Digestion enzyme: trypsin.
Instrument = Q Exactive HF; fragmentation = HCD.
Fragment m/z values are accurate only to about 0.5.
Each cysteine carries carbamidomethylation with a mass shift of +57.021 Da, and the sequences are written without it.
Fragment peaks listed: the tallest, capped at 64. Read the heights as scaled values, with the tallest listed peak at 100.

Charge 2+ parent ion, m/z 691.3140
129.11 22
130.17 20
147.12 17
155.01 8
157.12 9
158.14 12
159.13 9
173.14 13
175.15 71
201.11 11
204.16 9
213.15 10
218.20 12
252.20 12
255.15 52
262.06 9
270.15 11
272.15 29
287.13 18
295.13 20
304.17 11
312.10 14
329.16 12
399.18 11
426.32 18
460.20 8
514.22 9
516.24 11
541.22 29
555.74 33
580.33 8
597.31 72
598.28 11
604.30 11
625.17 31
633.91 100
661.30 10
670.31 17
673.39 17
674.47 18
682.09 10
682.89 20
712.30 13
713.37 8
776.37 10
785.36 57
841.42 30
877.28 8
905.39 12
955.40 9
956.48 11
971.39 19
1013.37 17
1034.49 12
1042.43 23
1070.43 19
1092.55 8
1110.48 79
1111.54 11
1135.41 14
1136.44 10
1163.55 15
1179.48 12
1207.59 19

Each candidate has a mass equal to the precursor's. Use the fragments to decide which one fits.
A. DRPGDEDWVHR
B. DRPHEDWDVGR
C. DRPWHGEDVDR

A. Tally of matched b and y ions: 19 for A, 8 for B and 9 for C.

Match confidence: 99%
Ions assigned: 157.12 -> y(1)-H2O, 158.14 -> y(1)-NH3, 159.13 -> W immonium, 175.15 -> y(1), 255.15 -> b(2)-NH3, 272.15 -> b(2), 295.13 -> y(2)-NH3, 312.10 -> y(2), 426.32 -> b(4), 541.22 -> b(5), 555.74 -> y(9)^2, 580.33 -> y(4)-NH3, 597.31 -> y(4), 598.28 -> y(4) M+1, 633.91 -> y(10)^2, 670.31 -> b(6), 712.30 -> y(5), 785.36 -> b(7), 841.42 -> y(6), 956.48 -> y(7), 971.39 -> b(8), 1013.37 -> y(8), 1042.43 -> a(9), 1070.43 -> b(9), 1092.55 -> y(9)-H2O, 1110.48 -> y(9), 1111.54 -> y(9) M+1, 1179.48 -> a(10), 1207.59 -> b(10)